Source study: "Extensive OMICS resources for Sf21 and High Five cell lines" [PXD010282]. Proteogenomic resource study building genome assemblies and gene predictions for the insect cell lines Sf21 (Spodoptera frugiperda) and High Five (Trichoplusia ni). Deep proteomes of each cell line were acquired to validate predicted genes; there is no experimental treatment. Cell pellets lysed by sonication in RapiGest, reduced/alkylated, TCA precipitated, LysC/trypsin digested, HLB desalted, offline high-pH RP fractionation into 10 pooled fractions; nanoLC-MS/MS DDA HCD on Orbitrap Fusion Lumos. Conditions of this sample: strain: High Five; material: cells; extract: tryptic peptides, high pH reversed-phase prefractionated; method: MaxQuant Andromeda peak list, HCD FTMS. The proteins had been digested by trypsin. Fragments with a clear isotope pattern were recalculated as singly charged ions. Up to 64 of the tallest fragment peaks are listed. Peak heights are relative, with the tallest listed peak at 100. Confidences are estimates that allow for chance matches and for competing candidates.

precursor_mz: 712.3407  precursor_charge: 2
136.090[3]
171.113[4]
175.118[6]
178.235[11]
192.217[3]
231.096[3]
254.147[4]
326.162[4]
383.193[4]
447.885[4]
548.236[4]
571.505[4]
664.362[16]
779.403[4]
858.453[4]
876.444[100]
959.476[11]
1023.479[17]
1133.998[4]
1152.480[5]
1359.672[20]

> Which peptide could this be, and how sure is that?
GLTEM[+15.9949]PDSTSLTR (confidence 99%)

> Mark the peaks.
175.12: y1, 664.36: y6, 779.40: y7, 876.44: y8, 1023.48: y9, 171.11: b2, 548.24: b5, 959.48: y9-CH4SO, 254.15: b3-H2O, 383.19: b4-H2O, 231.10: int TE

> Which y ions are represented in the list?
y1, y6, y7, y8 and y9.

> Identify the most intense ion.
At m/z 876.444 the ion is y8, which denotes the last 8 residues (PDSTSLTR), charge 1+.